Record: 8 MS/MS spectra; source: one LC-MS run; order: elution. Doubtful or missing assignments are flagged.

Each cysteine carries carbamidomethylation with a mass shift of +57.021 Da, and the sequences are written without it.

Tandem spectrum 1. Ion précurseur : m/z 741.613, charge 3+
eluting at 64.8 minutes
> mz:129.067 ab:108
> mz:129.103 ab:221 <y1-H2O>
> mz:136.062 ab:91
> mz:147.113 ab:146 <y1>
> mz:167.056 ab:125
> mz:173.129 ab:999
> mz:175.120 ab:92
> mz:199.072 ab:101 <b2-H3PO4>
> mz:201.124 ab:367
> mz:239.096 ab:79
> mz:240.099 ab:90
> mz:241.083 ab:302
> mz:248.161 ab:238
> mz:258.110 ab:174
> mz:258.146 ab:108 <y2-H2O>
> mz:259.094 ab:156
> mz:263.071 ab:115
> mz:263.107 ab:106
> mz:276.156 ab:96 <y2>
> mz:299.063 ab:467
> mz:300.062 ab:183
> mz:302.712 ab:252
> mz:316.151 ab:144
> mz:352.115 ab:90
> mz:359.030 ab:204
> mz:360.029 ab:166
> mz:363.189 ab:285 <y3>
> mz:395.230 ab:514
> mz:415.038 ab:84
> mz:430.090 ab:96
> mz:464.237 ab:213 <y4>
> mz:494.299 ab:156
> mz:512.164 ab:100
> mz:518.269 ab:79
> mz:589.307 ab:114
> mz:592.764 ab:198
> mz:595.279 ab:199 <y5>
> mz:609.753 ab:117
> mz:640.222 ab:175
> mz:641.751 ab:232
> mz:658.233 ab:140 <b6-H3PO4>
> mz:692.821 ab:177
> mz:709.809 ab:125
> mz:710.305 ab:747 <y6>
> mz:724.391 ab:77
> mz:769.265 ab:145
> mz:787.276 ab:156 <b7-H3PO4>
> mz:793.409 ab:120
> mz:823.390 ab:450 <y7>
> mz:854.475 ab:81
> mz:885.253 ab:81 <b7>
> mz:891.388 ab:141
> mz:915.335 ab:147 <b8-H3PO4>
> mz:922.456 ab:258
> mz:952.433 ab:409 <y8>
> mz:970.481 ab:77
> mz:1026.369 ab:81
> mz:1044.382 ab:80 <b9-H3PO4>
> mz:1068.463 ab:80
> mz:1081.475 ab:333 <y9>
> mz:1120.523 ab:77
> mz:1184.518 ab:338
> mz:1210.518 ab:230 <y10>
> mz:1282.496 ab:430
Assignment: ES(ph)ESDQEQEEEIDMTSEK (toss-up); alternatively ESES(ph)DQEQEEEIDMTSEK (toss-up)
These differ only in where the modification sits.
Observed mass: 2221.817 Da

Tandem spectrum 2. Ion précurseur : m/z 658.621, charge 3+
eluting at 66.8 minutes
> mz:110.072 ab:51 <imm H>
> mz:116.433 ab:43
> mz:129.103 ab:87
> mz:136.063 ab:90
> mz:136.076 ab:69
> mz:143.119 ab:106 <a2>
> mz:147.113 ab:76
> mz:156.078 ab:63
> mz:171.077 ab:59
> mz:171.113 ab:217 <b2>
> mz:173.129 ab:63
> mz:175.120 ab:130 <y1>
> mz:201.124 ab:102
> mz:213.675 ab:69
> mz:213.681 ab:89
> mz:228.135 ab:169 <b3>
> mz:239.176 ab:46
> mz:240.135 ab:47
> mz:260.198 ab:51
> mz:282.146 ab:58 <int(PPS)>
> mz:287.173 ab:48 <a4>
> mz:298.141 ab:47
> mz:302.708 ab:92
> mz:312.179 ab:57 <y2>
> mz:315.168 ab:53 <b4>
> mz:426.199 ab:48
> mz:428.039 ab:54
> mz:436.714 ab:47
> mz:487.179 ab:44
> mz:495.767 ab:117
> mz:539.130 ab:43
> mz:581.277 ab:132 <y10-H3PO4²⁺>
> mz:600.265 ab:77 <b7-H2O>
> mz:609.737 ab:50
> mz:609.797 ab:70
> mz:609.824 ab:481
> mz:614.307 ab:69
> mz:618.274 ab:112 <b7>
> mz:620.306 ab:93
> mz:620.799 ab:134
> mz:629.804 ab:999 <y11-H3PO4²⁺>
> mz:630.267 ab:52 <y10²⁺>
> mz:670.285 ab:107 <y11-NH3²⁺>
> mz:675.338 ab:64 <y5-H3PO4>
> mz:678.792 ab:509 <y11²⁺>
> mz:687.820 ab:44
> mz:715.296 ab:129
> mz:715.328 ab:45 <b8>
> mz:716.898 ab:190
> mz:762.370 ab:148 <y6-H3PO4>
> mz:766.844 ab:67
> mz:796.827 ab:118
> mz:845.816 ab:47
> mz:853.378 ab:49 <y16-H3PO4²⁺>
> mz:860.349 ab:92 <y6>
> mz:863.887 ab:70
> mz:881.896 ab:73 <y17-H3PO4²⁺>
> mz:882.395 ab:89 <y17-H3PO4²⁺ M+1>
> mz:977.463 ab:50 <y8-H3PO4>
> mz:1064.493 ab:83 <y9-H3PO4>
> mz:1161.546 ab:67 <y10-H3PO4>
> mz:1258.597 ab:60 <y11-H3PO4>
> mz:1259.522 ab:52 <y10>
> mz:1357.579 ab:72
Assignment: LGGSTSDPPSSQSFS(ph)FHR (very likely)
Observed mass: 1972.841 Da

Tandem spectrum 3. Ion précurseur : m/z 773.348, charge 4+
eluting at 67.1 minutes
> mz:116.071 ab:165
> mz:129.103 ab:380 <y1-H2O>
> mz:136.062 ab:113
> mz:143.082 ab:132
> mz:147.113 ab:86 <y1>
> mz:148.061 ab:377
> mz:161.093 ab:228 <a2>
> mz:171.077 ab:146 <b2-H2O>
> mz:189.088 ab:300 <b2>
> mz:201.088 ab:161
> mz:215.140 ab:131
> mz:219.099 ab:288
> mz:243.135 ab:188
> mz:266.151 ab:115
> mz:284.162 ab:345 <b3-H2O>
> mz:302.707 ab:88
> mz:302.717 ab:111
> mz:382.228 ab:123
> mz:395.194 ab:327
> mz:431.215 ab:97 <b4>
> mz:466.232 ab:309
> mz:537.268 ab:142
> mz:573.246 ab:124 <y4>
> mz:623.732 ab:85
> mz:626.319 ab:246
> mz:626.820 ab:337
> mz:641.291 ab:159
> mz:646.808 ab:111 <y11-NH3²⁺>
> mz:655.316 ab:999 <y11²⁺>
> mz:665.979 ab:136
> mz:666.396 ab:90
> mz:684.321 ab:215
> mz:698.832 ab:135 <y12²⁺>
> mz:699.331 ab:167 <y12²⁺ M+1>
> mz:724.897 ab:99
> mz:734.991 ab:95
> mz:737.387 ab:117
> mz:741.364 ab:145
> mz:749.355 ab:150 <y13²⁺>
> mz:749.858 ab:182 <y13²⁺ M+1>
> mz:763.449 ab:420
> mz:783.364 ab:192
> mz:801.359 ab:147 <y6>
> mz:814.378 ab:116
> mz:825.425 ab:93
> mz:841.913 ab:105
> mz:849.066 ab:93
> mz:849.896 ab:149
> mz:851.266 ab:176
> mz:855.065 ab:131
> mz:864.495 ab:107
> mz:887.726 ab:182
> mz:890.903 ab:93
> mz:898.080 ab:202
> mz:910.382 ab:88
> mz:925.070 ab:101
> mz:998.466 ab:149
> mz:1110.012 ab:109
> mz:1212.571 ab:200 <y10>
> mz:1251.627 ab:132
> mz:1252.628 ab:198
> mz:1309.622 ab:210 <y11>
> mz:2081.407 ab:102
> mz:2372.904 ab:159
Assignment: STLESEKPGS(ph)PEAAETSPPSNIIDHCEK (likely); alternatively STLES(ph)EKPGSPEAAETSPPSNIIDHCEK (long shot)
These differ only in where the modification sits.
Observed mass: 3089.363 Da

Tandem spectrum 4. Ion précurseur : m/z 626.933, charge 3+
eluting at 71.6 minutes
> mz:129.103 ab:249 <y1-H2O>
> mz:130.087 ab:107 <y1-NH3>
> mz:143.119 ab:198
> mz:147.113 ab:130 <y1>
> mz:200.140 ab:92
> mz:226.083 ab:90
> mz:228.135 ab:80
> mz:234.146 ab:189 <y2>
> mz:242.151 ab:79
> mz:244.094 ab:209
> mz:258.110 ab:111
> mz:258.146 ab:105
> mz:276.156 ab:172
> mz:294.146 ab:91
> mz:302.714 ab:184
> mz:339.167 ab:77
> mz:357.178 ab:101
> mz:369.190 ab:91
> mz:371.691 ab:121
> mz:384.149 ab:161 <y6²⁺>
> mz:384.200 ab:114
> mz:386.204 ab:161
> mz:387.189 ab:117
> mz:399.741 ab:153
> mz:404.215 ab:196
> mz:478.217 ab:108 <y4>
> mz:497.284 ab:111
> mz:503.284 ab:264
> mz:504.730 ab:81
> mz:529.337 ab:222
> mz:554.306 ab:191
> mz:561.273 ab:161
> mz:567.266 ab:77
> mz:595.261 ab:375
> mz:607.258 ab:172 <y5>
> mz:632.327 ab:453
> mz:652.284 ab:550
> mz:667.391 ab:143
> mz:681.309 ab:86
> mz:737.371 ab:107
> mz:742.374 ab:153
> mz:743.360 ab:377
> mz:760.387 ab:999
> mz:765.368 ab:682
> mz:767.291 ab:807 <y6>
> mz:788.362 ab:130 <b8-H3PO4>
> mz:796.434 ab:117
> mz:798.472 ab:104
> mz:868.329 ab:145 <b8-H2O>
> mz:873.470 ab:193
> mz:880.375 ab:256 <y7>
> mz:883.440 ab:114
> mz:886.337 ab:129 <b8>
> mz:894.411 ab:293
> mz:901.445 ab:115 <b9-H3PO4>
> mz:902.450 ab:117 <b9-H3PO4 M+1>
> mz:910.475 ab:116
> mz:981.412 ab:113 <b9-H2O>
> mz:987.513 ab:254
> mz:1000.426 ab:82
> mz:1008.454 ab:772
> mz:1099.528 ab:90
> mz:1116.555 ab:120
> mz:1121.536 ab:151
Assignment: VKSES(ph)MGSLLCEEDSK (toss-up); alternatively VKS(ph)ESMGSLLCEEDSK (long shot)
These differ only in where the modification sits.
Observed mass: 1877.777 Da

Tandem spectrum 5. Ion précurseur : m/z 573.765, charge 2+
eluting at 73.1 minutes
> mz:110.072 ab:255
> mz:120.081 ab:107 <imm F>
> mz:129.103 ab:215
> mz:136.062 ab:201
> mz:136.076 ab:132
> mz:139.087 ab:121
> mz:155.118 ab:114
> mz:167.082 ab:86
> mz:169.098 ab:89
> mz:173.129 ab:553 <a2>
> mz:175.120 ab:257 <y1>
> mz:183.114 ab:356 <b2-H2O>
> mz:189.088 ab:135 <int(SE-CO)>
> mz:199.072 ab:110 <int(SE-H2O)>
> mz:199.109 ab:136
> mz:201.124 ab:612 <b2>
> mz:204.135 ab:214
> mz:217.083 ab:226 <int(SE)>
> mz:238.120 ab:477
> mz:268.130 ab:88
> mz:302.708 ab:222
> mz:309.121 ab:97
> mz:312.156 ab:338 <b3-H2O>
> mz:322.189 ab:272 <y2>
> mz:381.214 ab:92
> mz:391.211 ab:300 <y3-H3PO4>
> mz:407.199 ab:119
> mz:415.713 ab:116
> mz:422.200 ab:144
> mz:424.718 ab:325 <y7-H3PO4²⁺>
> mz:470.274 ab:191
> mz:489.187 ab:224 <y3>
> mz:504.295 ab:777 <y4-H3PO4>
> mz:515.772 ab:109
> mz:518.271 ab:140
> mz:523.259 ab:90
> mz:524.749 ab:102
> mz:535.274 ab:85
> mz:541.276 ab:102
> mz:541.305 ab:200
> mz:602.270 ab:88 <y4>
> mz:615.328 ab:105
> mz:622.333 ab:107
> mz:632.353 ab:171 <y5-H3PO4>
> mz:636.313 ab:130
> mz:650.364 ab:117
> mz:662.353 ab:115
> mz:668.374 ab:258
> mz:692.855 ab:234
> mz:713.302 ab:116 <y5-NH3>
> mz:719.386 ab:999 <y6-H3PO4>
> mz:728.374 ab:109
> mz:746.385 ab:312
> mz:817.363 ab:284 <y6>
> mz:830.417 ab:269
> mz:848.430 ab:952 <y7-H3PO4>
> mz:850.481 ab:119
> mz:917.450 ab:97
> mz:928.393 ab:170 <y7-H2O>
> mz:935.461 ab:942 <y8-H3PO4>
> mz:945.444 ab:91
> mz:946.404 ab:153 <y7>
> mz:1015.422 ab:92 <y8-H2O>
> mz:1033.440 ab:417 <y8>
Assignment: LSESQLS(ph)FR (near certain)
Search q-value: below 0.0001
Observed mass: 1145.515 Da

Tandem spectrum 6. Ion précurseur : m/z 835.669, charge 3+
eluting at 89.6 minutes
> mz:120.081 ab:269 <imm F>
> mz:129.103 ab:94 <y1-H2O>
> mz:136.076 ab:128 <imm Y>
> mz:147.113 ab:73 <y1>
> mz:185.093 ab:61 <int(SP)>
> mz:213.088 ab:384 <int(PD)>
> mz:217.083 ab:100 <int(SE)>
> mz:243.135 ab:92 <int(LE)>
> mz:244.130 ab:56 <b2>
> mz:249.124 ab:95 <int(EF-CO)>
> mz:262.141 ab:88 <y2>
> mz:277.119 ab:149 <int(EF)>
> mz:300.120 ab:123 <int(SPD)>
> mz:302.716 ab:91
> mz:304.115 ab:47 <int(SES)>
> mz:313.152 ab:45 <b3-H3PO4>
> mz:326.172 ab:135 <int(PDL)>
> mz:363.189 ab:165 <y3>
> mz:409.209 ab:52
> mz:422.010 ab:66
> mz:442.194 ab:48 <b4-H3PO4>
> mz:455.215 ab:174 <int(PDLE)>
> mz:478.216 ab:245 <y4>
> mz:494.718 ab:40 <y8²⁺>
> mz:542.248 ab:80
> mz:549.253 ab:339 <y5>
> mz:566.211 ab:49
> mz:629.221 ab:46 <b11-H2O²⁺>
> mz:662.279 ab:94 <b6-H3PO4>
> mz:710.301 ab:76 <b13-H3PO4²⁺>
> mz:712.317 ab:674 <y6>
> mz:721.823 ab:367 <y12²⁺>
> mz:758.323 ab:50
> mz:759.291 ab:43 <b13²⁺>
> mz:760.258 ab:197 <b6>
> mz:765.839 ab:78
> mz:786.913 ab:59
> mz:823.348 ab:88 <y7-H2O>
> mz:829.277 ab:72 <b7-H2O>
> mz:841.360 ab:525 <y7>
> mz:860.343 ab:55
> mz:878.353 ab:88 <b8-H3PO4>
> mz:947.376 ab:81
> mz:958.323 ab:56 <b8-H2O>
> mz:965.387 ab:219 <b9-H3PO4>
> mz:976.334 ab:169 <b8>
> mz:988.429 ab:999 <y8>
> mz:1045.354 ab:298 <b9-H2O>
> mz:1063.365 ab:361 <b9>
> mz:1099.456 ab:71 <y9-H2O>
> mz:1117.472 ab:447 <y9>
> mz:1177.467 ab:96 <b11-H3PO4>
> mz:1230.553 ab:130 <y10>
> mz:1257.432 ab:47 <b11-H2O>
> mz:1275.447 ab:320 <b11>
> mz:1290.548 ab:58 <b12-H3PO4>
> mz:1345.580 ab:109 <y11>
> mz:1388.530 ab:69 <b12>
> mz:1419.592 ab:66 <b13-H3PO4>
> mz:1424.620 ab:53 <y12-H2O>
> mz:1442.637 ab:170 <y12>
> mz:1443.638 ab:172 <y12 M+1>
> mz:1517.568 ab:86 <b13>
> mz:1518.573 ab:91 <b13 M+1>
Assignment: KDS(ph)EGYSESPDLEFEYADTDK (near certain)
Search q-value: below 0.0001
Observed mass: 2503.985 Da

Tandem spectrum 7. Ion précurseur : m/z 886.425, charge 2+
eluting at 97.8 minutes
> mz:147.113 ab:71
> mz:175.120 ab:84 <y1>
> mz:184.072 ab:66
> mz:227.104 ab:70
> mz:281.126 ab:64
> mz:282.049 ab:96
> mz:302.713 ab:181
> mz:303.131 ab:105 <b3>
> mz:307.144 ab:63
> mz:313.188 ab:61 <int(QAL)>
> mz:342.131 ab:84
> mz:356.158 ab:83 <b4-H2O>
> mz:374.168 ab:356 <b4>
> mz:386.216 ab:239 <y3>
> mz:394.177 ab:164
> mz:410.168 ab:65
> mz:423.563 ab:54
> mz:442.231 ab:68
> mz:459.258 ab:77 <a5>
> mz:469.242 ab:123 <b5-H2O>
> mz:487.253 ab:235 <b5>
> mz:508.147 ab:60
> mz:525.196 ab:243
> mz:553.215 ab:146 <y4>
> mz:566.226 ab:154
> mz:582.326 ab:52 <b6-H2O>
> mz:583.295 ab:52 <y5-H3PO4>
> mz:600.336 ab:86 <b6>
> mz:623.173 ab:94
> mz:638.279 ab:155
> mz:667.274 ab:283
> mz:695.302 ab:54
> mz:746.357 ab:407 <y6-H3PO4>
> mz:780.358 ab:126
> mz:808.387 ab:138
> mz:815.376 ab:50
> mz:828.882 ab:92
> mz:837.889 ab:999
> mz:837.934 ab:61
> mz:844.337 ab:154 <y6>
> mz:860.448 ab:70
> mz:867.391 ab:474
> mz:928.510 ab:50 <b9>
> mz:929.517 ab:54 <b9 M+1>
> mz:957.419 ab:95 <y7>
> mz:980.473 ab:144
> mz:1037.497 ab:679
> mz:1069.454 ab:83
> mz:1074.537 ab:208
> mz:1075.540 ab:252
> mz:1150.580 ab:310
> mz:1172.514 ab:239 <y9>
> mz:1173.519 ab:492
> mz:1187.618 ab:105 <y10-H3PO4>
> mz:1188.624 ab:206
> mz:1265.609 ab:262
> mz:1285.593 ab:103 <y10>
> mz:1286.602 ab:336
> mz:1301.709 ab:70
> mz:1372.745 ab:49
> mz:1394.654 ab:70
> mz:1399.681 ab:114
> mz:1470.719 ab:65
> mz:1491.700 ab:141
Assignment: SSQALLSQLYQS(ph)PNR (near certain)
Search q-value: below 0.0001
Observed mass: 1770.835 Da

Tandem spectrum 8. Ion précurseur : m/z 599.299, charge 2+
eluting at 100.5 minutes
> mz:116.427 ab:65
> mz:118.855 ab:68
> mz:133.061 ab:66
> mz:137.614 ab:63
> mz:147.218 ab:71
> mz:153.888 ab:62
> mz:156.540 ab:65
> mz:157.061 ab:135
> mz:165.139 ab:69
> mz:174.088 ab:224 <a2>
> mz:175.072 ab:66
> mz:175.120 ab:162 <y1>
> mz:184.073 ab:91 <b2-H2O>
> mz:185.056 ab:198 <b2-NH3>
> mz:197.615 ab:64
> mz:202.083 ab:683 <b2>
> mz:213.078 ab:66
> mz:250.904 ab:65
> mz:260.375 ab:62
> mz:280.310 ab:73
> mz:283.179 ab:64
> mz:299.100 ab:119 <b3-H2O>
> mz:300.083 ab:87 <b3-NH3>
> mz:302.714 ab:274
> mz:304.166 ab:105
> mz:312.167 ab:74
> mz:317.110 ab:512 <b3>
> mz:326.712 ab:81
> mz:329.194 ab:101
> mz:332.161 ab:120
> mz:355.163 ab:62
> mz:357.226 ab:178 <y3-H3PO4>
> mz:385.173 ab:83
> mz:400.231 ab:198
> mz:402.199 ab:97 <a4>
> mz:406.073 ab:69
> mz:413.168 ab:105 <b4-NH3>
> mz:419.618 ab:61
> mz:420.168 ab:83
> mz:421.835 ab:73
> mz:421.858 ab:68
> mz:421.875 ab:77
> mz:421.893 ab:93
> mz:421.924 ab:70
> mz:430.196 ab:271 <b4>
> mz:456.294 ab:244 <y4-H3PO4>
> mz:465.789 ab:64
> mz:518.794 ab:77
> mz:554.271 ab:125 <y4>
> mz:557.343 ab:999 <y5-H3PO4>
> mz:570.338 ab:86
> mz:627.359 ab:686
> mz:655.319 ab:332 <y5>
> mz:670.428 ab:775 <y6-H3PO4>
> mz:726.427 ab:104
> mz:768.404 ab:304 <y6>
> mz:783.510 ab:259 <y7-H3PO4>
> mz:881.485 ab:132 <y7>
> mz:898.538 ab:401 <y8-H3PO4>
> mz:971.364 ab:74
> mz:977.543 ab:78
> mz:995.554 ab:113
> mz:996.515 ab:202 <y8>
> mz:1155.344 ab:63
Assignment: NSDLLTVLS(ph)R (near certain)
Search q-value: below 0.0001
Observed mass: 1196.583 Da

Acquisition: Material from Homo sapiens was analysed. Conditions of this sample: material: brain tissue, perirhinal cortex; clinical group: Alzheimer's disease (Braak stage III-IV); extract: Fe(III)-IMAC phosphopeptide enrichment. Protease for the digest: trypsin. The instrument was Q Exactive HF, and the fragmentation method was HCD.